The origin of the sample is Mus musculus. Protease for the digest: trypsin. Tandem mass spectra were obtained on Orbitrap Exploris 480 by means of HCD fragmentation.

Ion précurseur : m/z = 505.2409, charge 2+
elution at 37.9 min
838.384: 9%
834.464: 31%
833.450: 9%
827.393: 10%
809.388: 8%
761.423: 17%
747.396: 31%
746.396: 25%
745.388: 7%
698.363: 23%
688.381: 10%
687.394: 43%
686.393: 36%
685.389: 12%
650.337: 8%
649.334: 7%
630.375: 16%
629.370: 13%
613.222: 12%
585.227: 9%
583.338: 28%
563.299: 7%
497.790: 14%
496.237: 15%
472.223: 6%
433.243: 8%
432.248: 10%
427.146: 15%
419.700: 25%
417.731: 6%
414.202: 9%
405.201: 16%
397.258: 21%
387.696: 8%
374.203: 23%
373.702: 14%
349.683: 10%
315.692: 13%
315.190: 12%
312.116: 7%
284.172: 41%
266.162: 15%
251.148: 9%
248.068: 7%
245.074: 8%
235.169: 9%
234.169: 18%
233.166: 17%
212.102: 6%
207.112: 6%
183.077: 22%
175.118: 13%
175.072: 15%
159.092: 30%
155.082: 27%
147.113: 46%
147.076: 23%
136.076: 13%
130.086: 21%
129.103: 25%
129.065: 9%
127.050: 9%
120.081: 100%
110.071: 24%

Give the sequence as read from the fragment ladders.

Taking the precursor at m/z 505.2409 with its charge of 2+, we get a neutral mass of 1008.467 Da.

For the y series, read from the C-terminus and start from water plus a proton (19.018):
y1 147.113: +128.095 = K
y2 284.172: +137.059 = H
y3 397.258: +113.086 = L/I
y4 583.338: +186.080 = W
y5 698.363: +115.025 = D
y6 827.393: +129.030 = E
MH+ - last y ion: 182.08 = a gap, not read here

Starting from a proton (1.007), the b series reads from the N-terminus:
b? 183.077: +182.070 = a gap, not read here
b? 312.116: +129.039 = E
b? 427.146: +115.030 = D
b? 613.222: +186.076 = W
Going from the last b ion to the whole peptide (MH+ minus water): 378.24 = a gap, not read here

Combined: [182.070 Da]EDWLHK. These steps give only the mass of each gap. L = Leu or Ile.

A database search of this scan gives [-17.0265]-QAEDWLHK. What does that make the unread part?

182.070 Da is [-17.0265]-QA, whose residues add up to 182.069.
Calculated mass 1008.466 Da; observed 1008.467 Da.

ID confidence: firm
Marked peaks:
imm. H 110.071
y1-18 129.103
y1-17 130.086
y1 147.113
a2 155.082
imm. W 159.092
b2 183.077
y2-18 266.162
y2 284.172
b3 312.116
y5^2 349.683
y3 397.258
y6-18^2 405.201
y6^2 414.202
b4 427.146
precursor-18^2 496.237
y4 583.338
a5 585.227
b5 613.222
y5 698.363
y6-18 809.388
y6 827.393